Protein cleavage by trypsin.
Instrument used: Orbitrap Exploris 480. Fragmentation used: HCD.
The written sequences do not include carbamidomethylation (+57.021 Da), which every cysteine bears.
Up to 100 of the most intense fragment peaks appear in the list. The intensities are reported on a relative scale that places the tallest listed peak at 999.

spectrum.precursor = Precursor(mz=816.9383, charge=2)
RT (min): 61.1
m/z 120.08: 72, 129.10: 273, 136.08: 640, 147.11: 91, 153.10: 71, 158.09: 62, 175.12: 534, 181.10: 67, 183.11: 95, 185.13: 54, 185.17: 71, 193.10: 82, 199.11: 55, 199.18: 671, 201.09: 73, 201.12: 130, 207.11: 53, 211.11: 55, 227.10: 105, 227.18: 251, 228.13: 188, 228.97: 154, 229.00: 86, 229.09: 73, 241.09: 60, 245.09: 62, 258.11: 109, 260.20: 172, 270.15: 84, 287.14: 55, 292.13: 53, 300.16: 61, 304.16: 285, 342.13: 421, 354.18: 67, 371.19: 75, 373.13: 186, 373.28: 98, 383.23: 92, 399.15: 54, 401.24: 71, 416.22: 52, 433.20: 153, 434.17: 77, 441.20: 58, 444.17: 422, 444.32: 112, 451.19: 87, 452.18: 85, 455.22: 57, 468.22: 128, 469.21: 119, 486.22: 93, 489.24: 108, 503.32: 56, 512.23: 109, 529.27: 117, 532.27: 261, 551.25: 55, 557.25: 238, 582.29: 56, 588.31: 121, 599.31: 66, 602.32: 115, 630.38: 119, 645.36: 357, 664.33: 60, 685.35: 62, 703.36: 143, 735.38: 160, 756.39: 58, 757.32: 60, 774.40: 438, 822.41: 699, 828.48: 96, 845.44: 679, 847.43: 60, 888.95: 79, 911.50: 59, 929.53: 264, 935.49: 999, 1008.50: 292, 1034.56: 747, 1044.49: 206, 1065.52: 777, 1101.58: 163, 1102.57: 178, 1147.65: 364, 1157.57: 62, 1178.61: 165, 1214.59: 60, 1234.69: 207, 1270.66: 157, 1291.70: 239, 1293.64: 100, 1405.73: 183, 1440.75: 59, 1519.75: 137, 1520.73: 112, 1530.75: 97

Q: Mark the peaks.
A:
175.12	y1
304.16	y2
489.24	y4
602.32	y5
935.49	y8
1034.56	y9
1147.65	y10
1234.69	y11
1291.70	y12
1405.73	y13
228.13	b2
599.31	b6
158.09	y1-NH3
287.14	y2-NH3
211.11	b2-NH3
468.22	b5-H2O
469.21	b5-NH3
582.29	b6-NH3
1440.75	b14-H2O
120.08	immonium F

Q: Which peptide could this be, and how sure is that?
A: LNNGSLVVSFLNAER
Conf.: 0.99
Likely also present: IISSIKDATPEDLGYAELVEER/3 at m/z 816.75, with b2 227.18, b4 401.24, y3 433.20, y4 532.27, y5 645.36, y6 774.40, b8 828.48, y7 845.44, b9 929.53, y8 1008.50, y9 1065.52, y10 1178.61, b12 1270.66, y11 1293.64